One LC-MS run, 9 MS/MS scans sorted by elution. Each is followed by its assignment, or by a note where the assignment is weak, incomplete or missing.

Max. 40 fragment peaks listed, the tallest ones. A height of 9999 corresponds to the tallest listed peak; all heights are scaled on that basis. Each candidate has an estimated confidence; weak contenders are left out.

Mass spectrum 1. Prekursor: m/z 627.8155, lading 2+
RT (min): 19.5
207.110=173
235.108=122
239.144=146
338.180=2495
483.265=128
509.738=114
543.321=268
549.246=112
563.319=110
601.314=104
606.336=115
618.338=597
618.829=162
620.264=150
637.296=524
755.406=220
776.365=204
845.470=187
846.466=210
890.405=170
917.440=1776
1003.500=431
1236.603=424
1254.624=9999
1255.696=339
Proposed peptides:
  AYLNRPSDYR | 90%
Molecular formula: C55H83N17O17; Monoisotopic mass: 1253.6153 Da; Share of listed intensity explained: 87%; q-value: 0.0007; Neutral mass: 1253.616 Da; Order not fixed by the main ion series: A1-Y2, L3-R5, P6-D8, Y9-R10
Annotation: y2 = 338.180, y5 = 637.296, b2 = 235.108, b5 = 618.338, b8 = 917.440, y5-NH3 = 620.264, y6-NH3 = 776.365, y7-NH3 = 890.405, y8-NH3 = 1003.500, b5-NH3 = 601.314, a2 = 207.110, parent = 1254.624

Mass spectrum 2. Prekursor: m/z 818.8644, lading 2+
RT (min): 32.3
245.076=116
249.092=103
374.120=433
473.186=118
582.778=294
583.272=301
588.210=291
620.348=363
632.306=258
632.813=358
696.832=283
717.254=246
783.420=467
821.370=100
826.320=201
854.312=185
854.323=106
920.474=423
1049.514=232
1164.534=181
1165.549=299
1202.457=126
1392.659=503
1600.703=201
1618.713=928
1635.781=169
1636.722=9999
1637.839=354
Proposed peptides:
  DEEVDEHYNAIFR | 99%
Molecular formula: C71H101N19O26; Monoisotopic mass: 1635.7165 Da; Share of listed intensity explained: 85%; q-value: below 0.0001; Neutral mass: 1635.714 Da; Order not fixed by the main ion series: D1-E2, N9-A10, I11-R13
Annotation: y5 = 620.348, y6 = 783.420, y7 = 920.474, y8 = 1049.514, y9 = 1164.534, y9++ = 582.778, y10++ = 632.306, y11 = 1392.659, y11++ = 696.832, b2 = 245.076, b3 = 374.120, b4 = 473.186, b5 = 588.210, b6 = 717.254, b7 = 854.312, b10 = 1202.457, a7 = 826.320, parent = 1636.722, y10++ isotope = 632.813

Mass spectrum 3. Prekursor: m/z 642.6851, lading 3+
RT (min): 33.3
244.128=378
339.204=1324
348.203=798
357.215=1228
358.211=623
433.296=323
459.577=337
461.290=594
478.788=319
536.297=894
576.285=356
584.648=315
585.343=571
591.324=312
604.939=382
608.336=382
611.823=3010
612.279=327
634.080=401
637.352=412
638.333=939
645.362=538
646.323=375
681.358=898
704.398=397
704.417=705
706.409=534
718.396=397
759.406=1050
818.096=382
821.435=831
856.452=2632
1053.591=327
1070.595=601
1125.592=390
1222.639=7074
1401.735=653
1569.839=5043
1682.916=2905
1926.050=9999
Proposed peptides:
  DKIPLHPPATPGGELEVR | 90%
Molecular formula: C86H140N24O26; Monoisotopic mass: 1925.0371 Da; Share of listed intensity explained: 77%; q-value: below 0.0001; Neutral mass: 1925.033 Da; Order not fixed by the main ion series: D1-K2, P4-H6, P8-T10, E14-R18
Annotation: y5 = 645.362, y7 = 759.406, y8 = 856.452, y11 = 1125.592, y12 = 1222.639, y12++ = 611.823, y15 = 1569.839, y16 = 1682.916, b2 = 244.128, b3 = 357.215, b6 = 704.417, b10 = 1070.595, b3-H2O = 339.204, b10-NH3 = 1053.591, parent = 1926.050, internal-PLH = 348.203, internal-IPLH = 461.290

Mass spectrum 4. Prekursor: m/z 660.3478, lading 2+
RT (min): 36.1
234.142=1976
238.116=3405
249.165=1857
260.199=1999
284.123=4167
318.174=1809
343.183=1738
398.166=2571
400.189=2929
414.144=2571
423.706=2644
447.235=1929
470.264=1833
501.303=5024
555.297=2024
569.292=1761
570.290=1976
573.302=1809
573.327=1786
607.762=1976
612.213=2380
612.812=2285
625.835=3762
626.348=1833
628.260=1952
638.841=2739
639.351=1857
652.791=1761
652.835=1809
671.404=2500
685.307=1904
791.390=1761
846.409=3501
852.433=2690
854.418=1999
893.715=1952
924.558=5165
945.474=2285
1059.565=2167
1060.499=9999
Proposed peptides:
  GRADGLFEVDLK | 90%
Molecular formula: C58H94N16O19; Monoisotopic mass: 1318.6881 Da; Share of listed intensity explained: 24%; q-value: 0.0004; Neutral mass: 1318.681 Da; Order not fixed by the main ion series: G1-D4, G5-L6, F7-E8, L11-K12
Annotation: y2 = 260.199, b4 = 400.189, b6 = 570.290, b8 = 846.409, b8++ = 423.706, b9 = 945.474, b10 = 1060.499

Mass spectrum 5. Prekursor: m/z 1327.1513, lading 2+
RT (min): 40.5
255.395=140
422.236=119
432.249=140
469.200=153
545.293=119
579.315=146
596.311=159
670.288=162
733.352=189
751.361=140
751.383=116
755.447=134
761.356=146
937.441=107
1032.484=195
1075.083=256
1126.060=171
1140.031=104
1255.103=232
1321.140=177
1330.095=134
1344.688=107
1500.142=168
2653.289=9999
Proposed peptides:
  STVAIVTNIDAEHLDHWGDFDAVK | 60%
Neutral mass: 2652.288 Da
Annotation: y4 = 432.249, y5 = 579.315, y7 = 751.361, y8 = 937.441, y7-H2O = 733.352, parent = 2653.289

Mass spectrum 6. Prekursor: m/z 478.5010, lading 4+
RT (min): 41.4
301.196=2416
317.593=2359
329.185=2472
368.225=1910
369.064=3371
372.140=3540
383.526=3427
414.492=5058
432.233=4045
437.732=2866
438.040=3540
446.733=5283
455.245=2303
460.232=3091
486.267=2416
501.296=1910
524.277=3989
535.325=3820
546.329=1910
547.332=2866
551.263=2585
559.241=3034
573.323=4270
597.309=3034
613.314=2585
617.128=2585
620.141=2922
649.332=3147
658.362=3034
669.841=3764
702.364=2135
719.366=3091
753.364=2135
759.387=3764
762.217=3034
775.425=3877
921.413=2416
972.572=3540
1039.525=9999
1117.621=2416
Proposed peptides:
  RATMIEGLFGSVDHHLK | 99%
Molecular formula: C84H135N25O24S; Monoisotopic mass: 1909.9833 Da; Share of listed intensity explained: 33%; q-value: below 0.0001; Neutral mass: 1909.975 Da; Order not fixed by the main ion series: R1-M4, G10-V12, D13-H15, L16-K17
Annotation: y5 = 649.332, y8++ = 446.733, y9 = 1039.525, y12++ = 669.841, b4 = 460.232, b5 = 573.323, b6 = 702.364, b7 = 759.387, b15+++ = 551.263, y8-H2O++ = 437.732, a3 = 301.196

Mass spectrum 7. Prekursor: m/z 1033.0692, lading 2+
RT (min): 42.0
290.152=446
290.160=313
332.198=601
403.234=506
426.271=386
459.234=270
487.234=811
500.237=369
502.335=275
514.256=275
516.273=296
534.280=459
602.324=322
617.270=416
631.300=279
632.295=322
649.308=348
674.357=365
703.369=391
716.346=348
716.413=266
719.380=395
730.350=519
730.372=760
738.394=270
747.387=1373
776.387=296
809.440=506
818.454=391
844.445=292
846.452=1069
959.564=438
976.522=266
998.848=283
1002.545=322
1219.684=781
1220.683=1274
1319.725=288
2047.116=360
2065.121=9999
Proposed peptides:
  IFAAMNVVPVLTAHPTEVR | 90%
Molecular formula: C94H153N25O25S; Monoisotopic mass: 2064.1190 Da; Share of listed intensity explained: 62%; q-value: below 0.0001; Neutral mass: 2064.124 Da; Order not fixed by the main ion series: F2-A3, N6-V7, P9-T12, H14-R19
Annotation: y6 = 738.394, y7 = 809.440, y11 = 1219.684, y18++ = 976.522, b3 = 332.198, b4 = 403.234, b5 = 534.280, b7 = 747.387, b8 = 846.452, b5-H2O = 516.273, b6-NH3 = 631.300, b7-NH3 = 730.350, parent = 2065.121, internal-FAA = 290.152

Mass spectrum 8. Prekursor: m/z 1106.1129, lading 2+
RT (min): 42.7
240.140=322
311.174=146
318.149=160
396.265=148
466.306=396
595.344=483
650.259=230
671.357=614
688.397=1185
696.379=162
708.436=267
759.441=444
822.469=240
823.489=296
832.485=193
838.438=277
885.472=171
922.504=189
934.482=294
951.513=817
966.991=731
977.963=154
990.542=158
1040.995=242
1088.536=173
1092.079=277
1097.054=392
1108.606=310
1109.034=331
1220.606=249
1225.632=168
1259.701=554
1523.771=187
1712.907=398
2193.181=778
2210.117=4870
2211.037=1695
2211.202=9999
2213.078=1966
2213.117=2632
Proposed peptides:
  APALIELNEPQIYAPTTLTR | 90%
Molecular formula: C100H163N25O31; Monoisotopic mass: 2210.1947 Da; Share of listed intensity explained: 43%; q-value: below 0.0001; Neutral mass: 2210.211 Da; Order not fixed by the main ion series: A1-I5, P10-I12, P15-R20
Annotation: y6 = 688.397, y7 = 759.441, y8 = 922.504, b5 = 466.306, b6 = 595.344, b7 = 708.436, b8 = 822.469, b9 = 951.513, b9-NH3 = 934.482, parent = 2211.202

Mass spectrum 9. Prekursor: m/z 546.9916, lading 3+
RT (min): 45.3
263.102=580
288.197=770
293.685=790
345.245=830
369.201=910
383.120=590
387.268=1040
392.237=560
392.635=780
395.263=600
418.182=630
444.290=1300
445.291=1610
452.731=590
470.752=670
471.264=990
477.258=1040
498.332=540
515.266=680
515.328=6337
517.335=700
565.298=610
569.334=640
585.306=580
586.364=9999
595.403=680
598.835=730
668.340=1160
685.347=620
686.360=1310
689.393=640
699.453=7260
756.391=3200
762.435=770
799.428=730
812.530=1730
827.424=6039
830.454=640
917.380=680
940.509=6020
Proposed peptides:
  KGAELDAAALIAAGVIR | 98%
Molecular formula: C72H127N21O22; Monoisotopic mass: 1637.9465 Da; Share of listed intensity explained: 71%; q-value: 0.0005; Neutral mass: 1637.953 Da; Order not fixed by the main ion series: K1-A7, I16-R17
Annotation: y2 = 288.197, y3 = 387.268, y4 = 444.290, y5 = 515.328, y6 = 586.364, y6++ = 293.685, y7 = 699.453, y8 = 812.530, b7 = 685.347, b8 = 756.391, b9 = 827.424, b10 = 940.509, b10++ = 470.752, y6-NH3 = 569.334, a9 = 799.428

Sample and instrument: Sample organism: Caulobacter vibrioides NA1000. Proteins were cut into peptides with trypsin. The mass spectrometer used for acquisition was timsTOF Pro.